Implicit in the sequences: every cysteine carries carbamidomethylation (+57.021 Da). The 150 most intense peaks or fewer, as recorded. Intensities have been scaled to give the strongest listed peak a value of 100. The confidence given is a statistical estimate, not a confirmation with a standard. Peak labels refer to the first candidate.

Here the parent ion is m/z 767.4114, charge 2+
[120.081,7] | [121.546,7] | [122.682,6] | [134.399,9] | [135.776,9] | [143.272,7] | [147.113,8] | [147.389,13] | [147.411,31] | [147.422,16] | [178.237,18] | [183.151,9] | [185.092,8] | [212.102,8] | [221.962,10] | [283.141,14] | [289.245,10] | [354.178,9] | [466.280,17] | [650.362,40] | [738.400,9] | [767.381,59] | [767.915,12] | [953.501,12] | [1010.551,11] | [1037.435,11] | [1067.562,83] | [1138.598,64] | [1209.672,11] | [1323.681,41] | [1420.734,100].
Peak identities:
* 466.280 = y4
* 650.362 = y6 +PS
* 1010.551 = y10
* 1067.562 = y11 +G
* 1138.598 = y12 +A
* 1323.681 = y15 +GGA
* 1420.734 = y16 +P
* 183.151 = a2
* 185.092 = internal PS
* 212.102 = internal PGG
* 283.141 = internal PGGA
* 354.178 = internal PGGAA
* 120.081 = immonium F
Candidate peptides:
1) LPGGAAGGGVFPSPPPR	good
Mods: none
Formula: C70H108N20O19
Calculated monoisotopic mass: 1532.8100 Da
Error: -1.1 ppm
Share of listed intensity explained: 61%
Backbone bonds with an ion: 7 of 16
Protein: SUZ RNA-binding domain-containing (LOC113498818, A0A7E5W2B2)
Protein's organism: Trichoplusia ni
Observed mass: 1532.808 Da
Order not shown by the fragments: G3-A5, G8-F11, P12-S13, P14-R17

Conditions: Species in the dataset: Spodoptera frugiperda and Trichoplusia ni. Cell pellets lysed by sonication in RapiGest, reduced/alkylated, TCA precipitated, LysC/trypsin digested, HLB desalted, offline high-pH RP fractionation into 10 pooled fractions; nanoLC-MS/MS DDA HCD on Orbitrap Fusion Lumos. Protease for the digest: trypsin. The software merged each recognised isotope cluster into one peak at charge 1.